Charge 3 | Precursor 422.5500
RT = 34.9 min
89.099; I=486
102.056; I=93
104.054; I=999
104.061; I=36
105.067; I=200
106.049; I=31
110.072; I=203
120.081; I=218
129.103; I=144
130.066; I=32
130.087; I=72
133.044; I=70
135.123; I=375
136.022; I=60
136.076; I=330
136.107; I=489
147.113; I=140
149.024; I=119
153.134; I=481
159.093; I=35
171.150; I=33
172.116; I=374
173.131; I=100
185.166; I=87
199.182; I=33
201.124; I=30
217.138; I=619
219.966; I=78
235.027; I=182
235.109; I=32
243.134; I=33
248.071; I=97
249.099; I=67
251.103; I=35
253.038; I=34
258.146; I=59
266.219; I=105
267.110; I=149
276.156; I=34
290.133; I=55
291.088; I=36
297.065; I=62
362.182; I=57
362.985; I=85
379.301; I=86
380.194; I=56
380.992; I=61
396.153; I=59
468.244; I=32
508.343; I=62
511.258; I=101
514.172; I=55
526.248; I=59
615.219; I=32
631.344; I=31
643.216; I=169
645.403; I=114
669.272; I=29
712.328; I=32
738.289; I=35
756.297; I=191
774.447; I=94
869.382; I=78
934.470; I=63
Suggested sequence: MLSC[Carbamidomethyl]EHELLK[Label:13C(6)]
ID confidence: confident
Molecular formula: C47[13C]6H90N14O17S2 | Calculated monoisotopic mass: 1264.6251 Da | Error: +2.4 ppm | Intensity explained: 53% | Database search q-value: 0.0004 | Protein match: Cysteine-rich secretory protein 1 (Crisp1, Q03401) | Location: 221-230 | Stretches of unproven order: M1-L2
Fragment annotation: 102.056 -> immonium E; 104.054 -> immonium M; 110.072 -> immonium H; 133.044 -> immonium C(cam); 135.123 -> y1-18; 136.107 -> y1-17; 153.134 -> y1; 201.124 -> int LS; 217.138 -> a2; 243.134 -> int EL; 248.071 -> int SC[Carbamidomethyl]; 249.099 -> int EH-18; 266.219 -> y2; 267.110 -> int EH; 362.182 -> int HEL-18; 379.301 -> y3; 380.194 -> int HEL; 396.153 -> int EHE; 508.343 -> y4; 511.258 -> y8^2; 514.172 -> int SC[Carbamidomethyl]EH; 645.403 -> y5; 774.447 -> y6; 934.470 -> y7

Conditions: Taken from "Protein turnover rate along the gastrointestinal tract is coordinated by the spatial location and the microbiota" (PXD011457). Biological source: Mus musculus. Digestion: trypsin. The fragmentation method was HCD.